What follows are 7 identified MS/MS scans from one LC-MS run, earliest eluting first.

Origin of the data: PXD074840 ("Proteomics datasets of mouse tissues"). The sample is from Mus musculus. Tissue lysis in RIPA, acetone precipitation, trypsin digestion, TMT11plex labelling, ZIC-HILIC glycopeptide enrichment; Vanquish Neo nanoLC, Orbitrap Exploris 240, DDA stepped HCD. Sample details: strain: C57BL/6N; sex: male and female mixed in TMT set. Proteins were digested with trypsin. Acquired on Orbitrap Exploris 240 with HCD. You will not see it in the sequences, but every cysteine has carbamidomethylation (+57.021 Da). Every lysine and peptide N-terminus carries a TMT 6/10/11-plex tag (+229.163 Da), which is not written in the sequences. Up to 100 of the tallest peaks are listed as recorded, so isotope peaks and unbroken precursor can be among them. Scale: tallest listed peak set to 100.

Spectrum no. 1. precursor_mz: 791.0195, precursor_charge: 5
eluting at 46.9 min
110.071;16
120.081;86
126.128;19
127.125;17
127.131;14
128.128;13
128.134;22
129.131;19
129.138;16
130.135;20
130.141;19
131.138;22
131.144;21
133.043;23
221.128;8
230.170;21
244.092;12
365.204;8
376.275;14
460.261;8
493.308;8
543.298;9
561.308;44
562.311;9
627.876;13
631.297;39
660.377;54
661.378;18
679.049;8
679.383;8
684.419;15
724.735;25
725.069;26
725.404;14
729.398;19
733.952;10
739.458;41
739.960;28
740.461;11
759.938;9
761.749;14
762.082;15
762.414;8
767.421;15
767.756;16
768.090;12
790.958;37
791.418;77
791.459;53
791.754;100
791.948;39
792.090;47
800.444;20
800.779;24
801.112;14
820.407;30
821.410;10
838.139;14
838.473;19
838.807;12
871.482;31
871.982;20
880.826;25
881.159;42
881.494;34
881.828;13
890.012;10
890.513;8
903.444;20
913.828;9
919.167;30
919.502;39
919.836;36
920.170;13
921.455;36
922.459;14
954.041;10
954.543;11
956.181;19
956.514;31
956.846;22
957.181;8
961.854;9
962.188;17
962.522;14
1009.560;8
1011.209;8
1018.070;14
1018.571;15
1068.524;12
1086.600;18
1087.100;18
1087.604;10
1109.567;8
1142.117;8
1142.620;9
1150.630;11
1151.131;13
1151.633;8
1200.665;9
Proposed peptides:
1. TETVCTFQDGALVQHQQWDGKESTITRK (confidence 99%)
Stretches of unproven order: T1-E2, G10-A11, W18-D19, G20-R27
Labelled peaks: 120.081 [imm(F)], 660.377 [b4], 561.308 [b3], 881.159 [y19+++ isotope], 739.458 [y9++], 919.502 [y20+++ isotope], 919.836 [y20+++ 2nd isotope], 921.455 [b6], 881.494 [y19+++ 2nd isotope], 820.407 [b5], 919.167 [y20+++], 739.960 [y9++ isotope], 725.069 [y14+++ isotope], 724.735 [y14+++], 880.826 [y19+++], 800.779 [y16+++ isotope], 133.043 [imm(C(cam))], 131.138 [reporter ion], 128.134 [reporter ion], 131.144 [reporter ion], 230.170 [intact tag], 130.135 [reporter ion], 903.444 [b6-H2O], 800.444 [y16+++], 838.473 [y17+++ isotope], 129.131 [reporter ion], 130.141 [reporter ion], 126.128 [reporter ion], 661.378 [b4 isotope], 1087.100 [y14++ isotope], 1086.600 [y14++], 127.125 [reporter ion], 962.188 [y21+++ isotope], 767.756 [y15+++ isotope], 129.138 [reporter ion], 110.071 [imm(H)], 1018.571 [y13++ isotope], 767.421 [y15+++], 376.275 [y1], 127.131 [reporter ion], 801.112 [y16+++ 2nd isotope], 838.139 [y17+++], 962.522 [y21+++ 2nd isotope], 922.459 [b6 isotope], 725.404 [y14+++ 2nd isotope], 1018.070 [y13++], 128.128 [reporter ion], 1151.131 [y15++ isotope], 881.828 [y19+++ 3rd isotope], 920.170 [y20+++ 3rd isotope], 838.807 [y17+++ 2nd isotope], 768.090 [y15+++ 2nd isotope], 244.092 [internal QD], 1068.524 [b7], 1150.630 [y15++], 740.461 [y9++ 2nd isotope], 954.543 [y12++ isotope], 821.410 [b5 isotope], 954.041 [y12++], 1087.604 [y14++ 2nd isotope], 890.012 [y11++], 961.854 [y21+++], 1142.620 [y15-NH3++ isotope], 562.311 [b3 isotope], 543.298 [b3-H2O], 460.261 [b2], 493.308 [y9+++], 890.513 [y11++ isotope], 1009.560 [y13-NH3++], 679.383 [y13+++ isotope], 679.049 [y13+++], 1142.117 [y15-NH3++], 1151.633 [y15++ 2nd isotope]

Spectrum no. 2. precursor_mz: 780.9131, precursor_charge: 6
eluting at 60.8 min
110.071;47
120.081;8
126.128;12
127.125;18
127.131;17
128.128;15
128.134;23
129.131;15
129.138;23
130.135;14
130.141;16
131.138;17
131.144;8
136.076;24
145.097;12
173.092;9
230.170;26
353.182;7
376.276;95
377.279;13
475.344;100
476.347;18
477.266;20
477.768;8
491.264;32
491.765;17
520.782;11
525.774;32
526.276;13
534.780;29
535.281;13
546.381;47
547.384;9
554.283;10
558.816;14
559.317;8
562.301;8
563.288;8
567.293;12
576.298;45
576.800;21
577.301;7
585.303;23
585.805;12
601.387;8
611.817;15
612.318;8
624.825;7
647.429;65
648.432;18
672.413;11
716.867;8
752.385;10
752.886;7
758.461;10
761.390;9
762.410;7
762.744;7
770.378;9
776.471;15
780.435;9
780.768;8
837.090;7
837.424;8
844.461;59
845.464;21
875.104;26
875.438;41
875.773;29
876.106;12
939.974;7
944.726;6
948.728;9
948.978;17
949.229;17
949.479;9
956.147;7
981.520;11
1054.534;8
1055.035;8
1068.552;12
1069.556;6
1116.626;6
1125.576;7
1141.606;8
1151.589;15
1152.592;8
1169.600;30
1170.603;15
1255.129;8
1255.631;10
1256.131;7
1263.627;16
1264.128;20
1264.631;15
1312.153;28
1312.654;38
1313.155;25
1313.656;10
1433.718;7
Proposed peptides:
1. LSLEGDHSTPPSAYGSVKPYTNFDAERDALNIETAVK (confidence 90%)
Stretches of unproven order: L1-E4, G5-D6, P10-A13, Y14-K18, P19-I32
Labelled peaks: 475.344 [y2], 376.276 [y1], 647.429 [y4], 844.461 [b6], 546.381 [y3], 110.071 [imm(H)], 576.298 [b9-H2O++], 491.264 [b7++], 525.774 [b8-H2O++], 1169.600 [b9], 534.780 [b8++], 230.170 [intact tag], 136.076 [imm(Y)], 129.138 [reporter ion], 128.134 [reporter ion], 585.303 [b9++], 576.800 [b9-H2O++ isotope], 845.464 [b6 isotope], 476.347 [y2 isotope], 127.125 [reporter ion], 648.432 [y4 isotope], 127.131 [reporter ion], 131.138 [reporter ion], 491.765 [b7++ isotope], 130.141 [reporter ion], 129.131 [reporter ion], 776.471 [y5], 1170.603 [b9 isotope], 128.128 [reporter ion], 1151.589 [b9-H2O], 130.135 [reporter ion], 377.279 [y1 isotope], 535.281 [b8++ isotope], 526.276 [b8-H2O++ isotope], 126.128 [reporter ion], 145.097 [internal TA-CO], 585.805 [b9++ isotope], 1068.552 [b8], 672.413 [b4], 981.520 [b7], 758.461 [y5-H2O], 752.385 [b13-H2O++], 761.390 [b13++], 547.384 [y3 isotope], 173.092 [internal TA], 1141.606 [a9], 131.144 [reporter ion], 1152.592 [b9-H2O isotope], 120.081 [imm(F)], 716.867 [b12-H2O++], 601.387 [internal GSVK], 762.410 [b18+++], 624.825 [b10-H2O++], 752.886 [b13-H2O++ isotope], 762.744 [b18+++ isotope], 577.301 [b9-H2O++ 2nd isotope], 353.182 [internal PPSA], 1069.556 [b8 isotope]

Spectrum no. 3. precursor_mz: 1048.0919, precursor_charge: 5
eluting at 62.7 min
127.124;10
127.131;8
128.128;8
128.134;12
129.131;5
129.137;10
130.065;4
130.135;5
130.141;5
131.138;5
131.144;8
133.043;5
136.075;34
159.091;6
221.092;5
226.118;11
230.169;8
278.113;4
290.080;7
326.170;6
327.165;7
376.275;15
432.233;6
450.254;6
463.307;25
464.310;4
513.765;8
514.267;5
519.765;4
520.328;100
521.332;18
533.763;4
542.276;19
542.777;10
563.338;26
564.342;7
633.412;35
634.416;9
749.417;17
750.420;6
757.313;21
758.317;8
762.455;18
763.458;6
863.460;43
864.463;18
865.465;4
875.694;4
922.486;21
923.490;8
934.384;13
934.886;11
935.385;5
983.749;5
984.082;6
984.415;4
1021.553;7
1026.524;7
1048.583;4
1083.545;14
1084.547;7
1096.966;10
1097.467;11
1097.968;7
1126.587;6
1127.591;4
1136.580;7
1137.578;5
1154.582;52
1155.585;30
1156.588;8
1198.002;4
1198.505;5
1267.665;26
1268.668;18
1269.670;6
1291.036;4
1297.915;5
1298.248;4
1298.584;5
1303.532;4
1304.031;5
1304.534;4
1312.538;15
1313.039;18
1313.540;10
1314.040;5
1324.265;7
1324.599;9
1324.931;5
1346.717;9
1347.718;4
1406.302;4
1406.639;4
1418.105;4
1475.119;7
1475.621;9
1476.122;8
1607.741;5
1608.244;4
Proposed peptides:
1. GYIWNYGAIPQTWEDPGHSDKHTGCCGDNDPIDVCEIGSK (confidence 90%)
Stretches of unproven order: G1-Y2, P10-D30, P31-I32
Labelled peaks: 520.328 [y3], 1154.582 [b8], 863.460 [b5], 633.412 [y4], 136.075 [imm(Y)], 1155.585 [b8 isotope], 1267.665 [b9], 563.338 [b3], 463.307 [y2], 922.486 [y6], 757.313 [internal PQTWED], 521.332 [y3 isotope], 1268.668 [b9 isotope], 762.455 [y5], 864.463 [b5 isotope], 749.417 [b4], 376.275 [y1], 1083.545 [b7], 128.134 [reporter ion], 226.118 [internal PQ], 127.124 [reporter ion], 129.137 [reporter ion], 634.416 [y4 isotope], 1346.717 [y10], 230.169 [intact tag], 1156.588 [b8 2nd isotope], 923.490 [y6 isotope], 128.128 [reporter ion], 131.144 [reporter ion], 127.131 [reporter ion], 758.317 [internal PQTWED isotope], 327.165 [internal PQT], 1136.580 [y8], 1021.553 [y7], 1084.547 [b7 isotope], 290.080 [internal CE], 1026.524 [b6], 564.342 [b3 isotope], 1126.587 [a8], 450.254 [b2], 159.091 [imm(W)], 326.170 [internal DPI], 1269.670 [b9 2nd isotope], 750.420 [b4 isotope], 763.458 [y5 isotope], 221.092 [internal YG], 130.141 [reporter ion], 131.138 [reporter ion], 129.131 [reporter ion], 130.135 [reporter ion], 1137.578 [y8 isotope], 133.043 [imm(C(cam))], 1347.718 [y10 isotope], 464.310 [y2 isotope], 865.465 [b5 2nd isotope], 1127.591 [a8 isotope], 278.113 [internal NY]

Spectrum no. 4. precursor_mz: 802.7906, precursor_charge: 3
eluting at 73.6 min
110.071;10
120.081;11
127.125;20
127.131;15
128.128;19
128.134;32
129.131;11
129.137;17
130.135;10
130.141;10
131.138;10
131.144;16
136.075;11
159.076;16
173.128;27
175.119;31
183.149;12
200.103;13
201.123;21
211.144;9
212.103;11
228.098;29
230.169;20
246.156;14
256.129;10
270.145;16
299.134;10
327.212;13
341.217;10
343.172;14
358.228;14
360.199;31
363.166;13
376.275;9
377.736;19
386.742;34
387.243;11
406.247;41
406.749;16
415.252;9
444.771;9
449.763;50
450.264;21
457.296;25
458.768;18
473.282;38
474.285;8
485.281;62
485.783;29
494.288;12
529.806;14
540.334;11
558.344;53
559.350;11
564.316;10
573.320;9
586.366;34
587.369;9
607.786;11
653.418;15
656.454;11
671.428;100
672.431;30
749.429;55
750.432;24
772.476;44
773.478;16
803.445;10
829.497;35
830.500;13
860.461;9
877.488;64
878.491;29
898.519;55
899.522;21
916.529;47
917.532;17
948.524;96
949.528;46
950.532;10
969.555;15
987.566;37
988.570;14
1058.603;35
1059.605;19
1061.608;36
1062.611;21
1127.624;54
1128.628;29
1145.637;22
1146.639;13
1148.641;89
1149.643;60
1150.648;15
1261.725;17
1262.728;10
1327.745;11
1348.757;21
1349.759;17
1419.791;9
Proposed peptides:
1. QVTITGSAASISLAQYLINAR (confidence 99%)
Stretches of unproven order: none
Labelled peaks: 671.428 [b4], 948.524 [y8], 1148.641 [y10], 877.488 [y7], 1149.643 [y10 isotope], 749.429 [y6], 898.519 [b7-H2O], 1127.624 [b10-H2O], 558.344 [b3], 916.529 [b7], 949.528 [y8 isotope], 772.476 [b5], 473.282 [y4], 987.566 [b8], 1061.608 [y9], 829.497 [b6], 1058.603 [b9], 586.366 [y5], 128.134 [reporter ion], 360.199 [y3], 175.119 [y1], 672.431 [b4 isotope], 1128.628 [b10-H2O isotope], 878.491 [y7 isotope], 173.128 [internal VT-CO], 457.296 [b2], 750.432 [y6 isotope], 1145.637 [b10], 899.522 [b7-H2O isotope], 201.123 [internal VT], 1348.757 [y12], 1062.611 [y9 isotope], 230.169 [intact tag], 127.125 [reporter ion], 1059.605 [b9 isotope], 128.128 [reporter ion], 1261.725 [y11], 917.532 [b7 isotope], 129.137 [reporter ion], 1349.759 [y12 isotope], 159.076 [internal TG], 131.144 [reporter ion], 773.478 [b5 isotope], 653.418 [b4-H2O], 969.555 [b8-H2O], 127.131 [reporter ion], 1150.648 [y10 2nd isotope], 246.156 [y2], 988.570 [b8 isotope], 358.228 [b1], 343.172 [y3-NH3], 830.500 [b6 isotope], 1146.639 [b10 isotope], 363.166 [internal AQY], 200.103 [internal AQ], 129.131 [reporter ion], 1327.745 [b12-H2O], 136.075 [imm(Y)], 540.334 [b3-H2O], 559.350 [b3 isotope], 950.532 [y8 2nd isotope], 341.217 [internal LIN], 130.141 [reporter ion], 130.135 [reporter ion], 1262.728 [y11 isotope], 131.138 [reporter ion], 587.369 [y5 isotope], 415.252 [internal VTIT], 860.461 [y7-NH3], 1419.791 [y13], 474.285 [y4 isotope]

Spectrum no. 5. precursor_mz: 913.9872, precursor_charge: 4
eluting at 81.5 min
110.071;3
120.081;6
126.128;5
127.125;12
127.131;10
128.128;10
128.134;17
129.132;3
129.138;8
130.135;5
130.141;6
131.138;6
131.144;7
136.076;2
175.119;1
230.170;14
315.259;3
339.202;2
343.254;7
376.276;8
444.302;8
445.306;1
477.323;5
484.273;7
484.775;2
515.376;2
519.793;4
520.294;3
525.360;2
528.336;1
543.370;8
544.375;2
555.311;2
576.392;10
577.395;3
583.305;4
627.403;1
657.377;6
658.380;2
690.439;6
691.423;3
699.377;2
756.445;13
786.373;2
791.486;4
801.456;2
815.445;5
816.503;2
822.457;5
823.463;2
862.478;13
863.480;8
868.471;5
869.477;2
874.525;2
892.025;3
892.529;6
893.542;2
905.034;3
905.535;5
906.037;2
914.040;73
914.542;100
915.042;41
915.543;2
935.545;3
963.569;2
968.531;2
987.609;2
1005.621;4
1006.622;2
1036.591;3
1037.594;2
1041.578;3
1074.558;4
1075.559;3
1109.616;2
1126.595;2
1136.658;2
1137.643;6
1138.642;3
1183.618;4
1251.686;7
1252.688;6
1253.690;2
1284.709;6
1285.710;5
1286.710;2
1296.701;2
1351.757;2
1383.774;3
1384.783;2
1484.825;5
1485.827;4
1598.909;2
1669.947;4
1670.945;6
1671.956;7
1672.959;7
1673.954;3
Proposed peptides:
1. ALQDPNVAAFMVEPIQGEAGVIVPDPGYLTGVR (confidence 90%)
Stretches of unproven order: A1-D4, P5-N6, V7-A9, F10-V23, P24-D25, P26-V32
Labelled peaks: 128.134 [reporter ion], 230.170 [intact tag], 862.478 [y8], 127.125 [reporter ion], 127.131 [reporter ion], 128.128 [reporter ion], 863.480 [y8 isotope], 129.138 [reporter ion], 131.144 [reporter ion], 130.141 [reporter ion], 131.138 [reporter ion], 657.377 [b4], 120.081 [imm(F)], 868.471 [b6], 130.135 [reporter ion], 126.128 [reporter ion], 1074.558 [y10], 129.132 [reporter ion], 1075.559 [y10 isotope], 136.076 [imm(Y)], 869.477 [b6 isotope], 1109.616 [b9], 658.380 [b4 isotope], 175.119 [y1]
Another precursor seems to contribute: LTVFTTLMDVTK/2 at m/z 914.04, with 376.276 [y1], 444.302 [b2], 477.323 [y2], 543.370 [b3], 576.392 [y3], 690.439 [b4], 691.423 [y4], 791.486 [b5], 822.457 [y5], 892.529 [b6], 935.545 [y6], 1005.621 [b7], 1036.591 [y7], 1136.658 [b8], 1137.643 [y8], 1251.686 [b9], 1284.709 [y9], 1383.774 [y10], 1484.825 [y11]

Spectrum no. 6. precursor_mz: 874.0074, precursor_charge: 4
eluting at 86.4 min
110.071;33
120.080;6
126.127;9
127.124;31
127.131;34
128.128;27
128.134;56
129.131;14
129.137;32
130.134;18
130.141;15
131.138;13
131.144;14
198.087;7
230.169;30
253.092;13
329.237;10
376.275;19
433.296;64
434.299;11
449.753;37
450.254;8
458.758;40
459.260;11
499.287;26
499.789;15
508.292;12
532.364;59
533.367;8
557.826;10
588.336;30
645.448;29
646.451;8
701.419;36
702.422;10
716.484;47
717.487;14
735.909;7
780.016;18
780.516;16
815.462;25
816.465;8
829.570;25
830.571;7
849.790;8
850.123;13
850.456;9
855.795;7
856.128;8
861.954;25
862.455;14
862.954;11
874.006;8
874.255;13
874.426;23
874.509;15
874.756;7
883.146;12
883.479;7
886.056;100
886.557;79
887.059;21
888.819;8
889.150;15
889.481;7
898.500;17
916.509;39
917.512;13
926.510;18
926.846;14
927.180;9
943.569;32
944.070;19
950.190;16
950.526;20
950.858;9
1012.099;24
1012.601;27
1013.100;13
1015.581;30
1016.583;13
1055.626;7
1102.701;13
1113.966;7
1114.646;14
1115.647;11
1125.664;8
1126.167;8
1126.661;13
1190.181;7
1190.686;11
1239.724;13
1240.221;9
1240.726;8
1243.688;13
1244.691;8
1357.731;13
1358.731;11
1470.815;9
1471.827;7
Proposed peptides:
1. VMGALNTVVENLHDPDKVSSVLALVGK (confidence 99%)
Stretches of unproven order: M2-A4, P15-D16, K17-V18
Labelled peaks: 886.056 [y13++], 886.557 [y13++ isotope], 433.296 [y2], 532.364 [y3], 128.134 [reporter ion], 716.484 [y5], 916.509 [b7], 701.419 [b5], 127.131 [reporter ion], 110.071 [imm(H)], 943.569 [y14++], 129.137 [reporter ion], 127.124 [reporter ion], 588.336 [b4], 1015.581 [b8], 230.169 [intact tag], 645.448 [y4], 1012.601 [y15++ isotope], 128.128 [reporter ion], 499.287 [b3-H2O], 829.570 [y6], 815.462 [b6], 861.954 [b14++], 1012.099 [y15++], 887.059 [y13++ 2nd isotope], 950.526 [b23+++ isotope], 376.275 [y1], 944.070 [y14++ isotope], 780.016 [y11++], 926.510 [b22+++], 130.134 [reporter ion], 898.500 [b7-H2O], 780.516 [y11++ isotope], 950.190 [b23+++], 874.509 [precursor++++ 2nd isotope], 130.141 [reporter ion], 889.150 [b21+++ isotope], 717.487 [y5 isotope], 862.455 [b14++ isotope], 926.846 [b22+++ isotope], 1114.646 [b9], 131.144 [reporter ion], 129.131 [reporter ion], 253.092 [internal HD], 1013.100 [y15++ 2nd isotope], 1357.731 [b11], 1243.688 [b10], 131.138 [reporter ion], 874.255 [precursor++++ isotope], 1016.583 [b8 isotope], 1102.701 [y9], 1126.661 [y17++ 2nd isotope], 917.512 [b7 isotope], 1239.724 [y19++], 434.299 [y2 isotope], 862.954 [b14++ 2nd isotope], 1115.647 [b9 isotope], 1190.686 [y18++ isotope], 1358.731 [b11 isotope], 329.237 [b1], 702.422 [b5 isotope], 950.858 [b23+++ 2nd isotope], 1240.221 [y19++ isotope], 1470.815 [b12], 126.127 [reporter ion], 927.180 [b22+++ 2nd isotope], 1125.664 [y17++], 1240.726 [y19++ 2nd isotope], 816.465 [b6 isotope], 874.006 [precursor++++], 533.367 [y3 isotope], 646.451 [y4 isotope], 856.128 [b20+++ isotope], 1244.691 [b10 isotope], 888.819 [b21+++], 1126.167 [y17++ isotope], 874.756 [precursor++++ 3rd isotope], 889.481 [b21+++ 2nd isotope], 830.571 [y6 isotope], 1190.181 [y18++], 1471.827 [b12 isotope], 855.795 [b20+++]

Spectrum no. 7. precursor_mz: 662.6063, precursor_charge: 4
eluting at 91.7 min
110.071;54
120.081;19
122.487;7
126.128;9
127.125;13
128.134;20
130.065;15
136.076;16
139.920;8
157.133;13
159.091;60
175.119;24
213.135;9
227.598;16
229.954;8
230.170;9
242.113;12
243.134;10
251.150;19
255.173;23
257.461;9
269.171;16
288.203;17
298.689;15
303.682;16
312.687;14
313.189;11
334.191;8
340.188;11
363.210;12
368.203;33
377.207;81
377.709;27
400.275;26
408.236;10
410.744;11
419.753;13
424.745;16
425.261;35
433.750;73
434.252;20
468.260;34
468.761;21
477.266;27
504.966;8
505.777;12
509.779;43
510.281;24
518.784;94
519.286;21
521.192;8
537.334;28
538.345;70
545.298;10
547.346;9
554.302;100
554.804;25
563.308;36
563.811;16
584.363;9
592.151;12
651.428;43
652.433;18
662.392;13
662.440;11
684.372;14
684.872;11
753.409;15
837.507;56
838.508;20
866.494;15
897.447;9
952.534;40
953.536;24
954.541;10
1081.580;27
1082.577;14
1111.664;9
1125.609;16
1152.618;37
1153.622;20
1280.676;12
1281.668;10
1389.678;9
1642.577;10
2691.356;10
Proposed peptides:
1. LGHSELSTALEQAEDWLLHLR (confidence 99%)
Stretches of unproven order: L1-G2, T8-A9, L10-E11
Labelled peaks: 554.302 [b9-H2O++], 518.784 [b8-H2O++], 377.207 [b5++], 433.750 [b6++], 538.345 [y4], 159.091 [imm(W)], 837.507 [y6], 110.071 [imm(H)], 651.428 [y5], 952.534 [y7], 1152.618 [y9], 563.308 [b9++], 425.261 [y3], 468.260 [b7-H2O++], 368.203 [b5-H2O++], 537.334 [b3], 377.709 [b5++ isotope], 1081.580 [y8], 477.266 [b7++], 400.275 [b2], 554.804 [b9-H2O++ isotope], 953.536 [y7 isotope], 175.119 [y1], 468.761 [b7-H2O++ isotope], 519.286 [b8-H2O++ isotope], 128.134 [reporter ion], 838.508 [y6 isotope], 1153.622 [y9 isotope], 434.252 [b6++ isotope], 251.150 [internal LH], 652.433 [y5 isotope], 288.203 [y2], 269.171 [b3++], 303.682 [b4-H2O++], 1125.609 [b9], 563.811 [b9++ isotope], 424.745 [b6-H2O++], 866.494 [b6], 753.409 [b5], 312.687 [b4++], 1082.577 [y8 isotope], 684.372 [b11++], 127.125 [reporter ion], 1280.676 [y10], 313.189 [b4++ isotope], 684.872 [b11++ isotope], 410.744 [y6-NH3++], 408.236 [y3-NH3], 1281.668 [y10 isotope], 243.134 [internal EL], 954.541 [y7 2nd isotope], 230.170 [intact tag], 897.447 [b15-NH3++], 213.135 [y3++], 126.128 [reporter ion]